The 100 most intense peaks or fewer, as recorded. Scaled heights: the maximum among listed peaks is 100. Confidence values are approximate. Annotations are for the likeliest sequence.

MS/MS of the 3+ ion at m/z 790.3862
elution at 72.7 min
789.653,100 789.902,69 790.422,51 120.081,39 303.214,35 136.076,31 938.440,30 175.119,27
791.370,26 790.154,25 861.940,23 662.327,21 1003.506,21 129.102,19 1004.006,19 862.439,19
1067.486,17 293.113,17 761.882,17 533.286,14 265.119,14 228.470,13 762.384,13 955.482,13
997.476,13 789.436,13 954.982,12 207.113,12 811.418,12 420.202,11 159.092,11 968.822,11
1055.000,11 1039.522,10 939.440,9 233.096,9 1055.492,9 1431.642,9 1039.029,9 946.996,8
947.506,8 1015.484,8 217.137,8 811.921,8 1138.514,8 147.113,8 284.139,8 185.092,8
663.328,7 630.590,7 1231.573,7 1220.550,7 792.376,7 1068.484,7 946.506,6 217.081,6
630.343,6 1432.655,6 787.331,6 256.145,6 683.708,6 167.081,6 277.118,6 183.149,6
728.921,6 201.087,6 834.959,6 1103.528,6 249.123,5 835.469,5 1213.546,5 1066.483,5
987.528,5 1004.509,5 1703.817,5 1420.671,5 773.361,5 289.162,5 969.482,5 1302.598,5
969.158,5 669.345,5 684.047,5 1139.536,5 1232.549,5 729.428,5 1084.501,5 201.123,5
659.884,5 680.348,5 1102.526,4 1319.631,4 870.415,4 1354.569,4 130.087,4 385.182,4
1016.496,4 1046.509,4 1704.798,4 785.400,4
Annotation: 175.119 is y_1, 303.214 is y_2, 680.348 is y_11^2, 761.882 is y_12^2, 811.418 is y_13^2, 861.940 is y_14^2, 954.982 is y_15^2, 1003.506 is y_16^2, 669.345 is y_16^3, 1039.029 is y_17^2, 293.113 is b_2, 265.119 is a_2, 136.076 is Imm-Y, 159.092 is Imm-W, 762.384 is y_12^2 M+1, 811.921 is y_13^2 M+1, 862.439 is y_14^2 M+1, 955.482 is y_15^2 M+1, 1004.006 is y_16^2 M+1, 1004.509 is y_16^2 M+2, 1039.522 is y_17^2 M+1
Proposed sequence: YEAPWTVYAMNWSVRPDKR
Assignment confidence: high
Modifications: none
Molecular formula: C109H157N29O29S
Calculated monoisotopic mass: 2368.1423 Da
Mass error: -2.3 ppm
Matched intensity: 27%
Bond coverage: 9 of 18
Protein match: DDB1- and CUL4-associated factor 7 (DCAF7, P61962)
Protein positions: 13-31
Observed mass: 2368.137 Da
Likely interfering peptide: EMDTARTPLSEAEFEEIMNR [z=3] - 289.162 is y_2, 420.202 is y_3, 533.286 is y_4, 662.327 is y_5, 791.370 is y_6, 938.440 is y_7, 1015.484 is b_9, 1067.486 is y_8, 1102.526 is b_10, 1138.514 is y_9, 1302.598 is b_12, 1431.642 is b_13

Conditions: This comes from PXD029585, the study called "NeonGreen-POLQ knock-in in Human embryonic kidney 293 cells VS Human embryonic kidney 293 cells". Source species: Homo sapiens. Sample conditions: strain: HEK-293T; material: nuclear extract; extract: mNeonGreen-Trap immunoprecipitation. The digesting enzyme was trypsin. The instrument was Orbitrap Exploris 480, and the fragmentation method was HCD.